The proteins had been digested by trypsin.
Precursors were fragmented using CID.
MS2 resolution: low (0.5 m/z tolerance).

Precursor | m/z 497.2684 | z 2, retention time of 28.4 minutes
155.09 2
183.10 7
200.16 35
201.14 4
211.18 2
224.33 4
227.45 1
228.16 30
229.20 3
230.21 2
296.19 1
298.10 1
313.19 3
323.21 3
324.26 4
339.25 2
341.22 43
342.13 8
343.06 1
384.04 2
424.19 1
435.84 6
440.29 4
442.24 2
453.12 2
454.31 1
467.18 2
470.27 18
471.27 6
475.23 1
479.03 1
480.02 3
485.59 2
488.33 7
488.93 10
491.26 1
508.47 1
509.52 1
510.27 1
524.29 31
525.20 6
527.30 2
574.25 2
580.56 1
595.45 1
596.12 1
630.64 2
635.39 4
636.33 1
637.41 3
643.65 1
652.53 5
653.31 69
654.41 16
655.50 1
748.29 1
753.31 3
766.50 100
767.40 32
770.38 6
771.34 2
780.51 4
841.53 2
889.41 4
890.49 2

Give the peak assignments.
224.33 -> y2; 339.25 -> y3; 524.29 -> y5; 653.31 -> y6; 766.50 -> y7; 440.29 -> y8(2+); 228.16 -> b2; 341.22 -> b3; 470.27 -> b4; 770.38 -> b7; 635.39 -> y6-18; 323.21 -> b3-18; 324.26 -> b3-17; 637.41 -> b6-18; 753.31 -> b7-17; 200.16 -> a2; 313.19 -> a3; 442.24 -> a4; 488.33 -> precursor-18(2+); 471.27 -> b4 M+1; 525.20 -> y5 M+1; 654.41 -> y6 M+1; 767.40 -> y7 M+1; 771.34 -> b7 M+1

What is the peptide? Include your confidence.
NLLEGQDAK[+6.0201] (prob. 99%)

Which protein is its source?
Keratin, type I cytoskeletal 15 (Krt15, Q61414), residues 401 to 409.

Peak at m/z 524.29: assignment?
The signal at m/z 524.29 is annotated y5: the last 5 residues (GQDAK), charge 1+.

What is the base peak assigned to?
Assignment for m/z 766.50: y7, i.e. the last 7 residues (LEGQDAK), charge 1+.